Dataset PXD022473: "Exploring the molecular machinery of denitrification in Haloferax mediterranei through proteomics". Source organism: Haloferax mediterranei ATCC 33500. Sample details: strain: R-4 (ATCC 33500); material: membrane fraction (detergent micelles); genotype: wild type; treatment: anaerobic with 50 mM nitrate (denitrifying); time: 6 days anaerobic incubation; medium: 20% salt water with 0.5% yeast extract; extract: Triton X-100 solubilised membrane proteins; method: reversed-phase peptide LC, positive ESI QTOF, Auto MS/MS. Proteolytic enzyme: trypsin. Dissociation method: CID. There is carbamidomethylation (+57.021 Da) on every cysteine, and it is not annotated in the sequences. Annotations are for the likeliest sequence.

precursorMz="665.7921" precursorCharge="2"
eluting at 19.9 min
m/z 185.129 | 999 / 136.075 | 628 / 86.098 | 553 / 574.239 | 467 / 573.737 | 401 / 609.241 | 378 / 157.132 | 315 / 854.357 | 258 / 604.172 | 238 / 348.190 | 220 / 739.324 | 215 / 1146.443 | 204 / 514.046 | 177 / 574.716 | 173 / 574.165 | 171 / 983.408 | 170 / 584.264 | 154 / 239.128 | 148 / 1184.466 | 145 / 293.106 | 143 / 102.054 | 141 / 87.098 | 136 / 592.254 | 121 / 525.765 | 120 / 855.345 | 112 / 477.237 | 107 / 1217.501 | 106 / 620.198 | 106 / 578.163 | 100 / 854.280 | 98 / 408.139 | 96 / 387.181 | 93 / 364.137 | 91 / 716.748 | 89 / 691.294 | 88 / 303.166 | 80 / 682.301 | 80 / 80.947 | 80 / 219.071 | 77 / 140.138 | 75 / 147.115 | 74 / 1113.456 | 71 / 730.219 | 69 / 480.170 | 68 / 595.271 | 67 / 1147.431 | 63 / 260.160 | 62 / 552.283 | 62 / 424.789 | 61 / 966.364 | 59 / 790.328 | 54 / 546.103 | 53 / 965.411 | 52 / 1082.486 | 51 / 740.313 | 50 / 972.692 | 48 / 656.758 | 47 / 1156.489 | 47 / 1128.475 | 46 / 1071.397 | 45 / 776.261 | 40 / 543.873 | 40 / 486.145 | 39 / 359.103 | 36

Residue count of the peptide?
Residues: 12.

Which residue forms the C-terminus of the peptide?
The residue is lysine (K).

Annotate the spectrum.
y1+ 147.115 | y5+ 595.271 | y6+ 682.301 | y7+ 739.324 | y8+ 854.357 | y9+ 983.408 | y10+ 1146.443 | y10++ 573.737 | y11+ 1217.501 | b2+ 185.129 | b3+ 348.190 | b4+ 477.237 | b5+ 592.254 | b10+ 1113.456 | b11+ 1184.466 | y9-NH3+ 966.364 | a2+ 157.132 | a11+ 1156.489 | internal YED 408.139 | imm. L/I 86.098 | imm. E 102.054 | imm. Y 136.075 | y10++ 13C 574.239

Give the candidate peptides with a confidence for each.
IAYEDGSEM[Oxidation]TAK
Probability correct: 99%
Other candidates: none

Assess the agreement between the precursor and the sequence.
Using the theoretical m/z of 665.7952, one obtains an error of -4.7 ppm.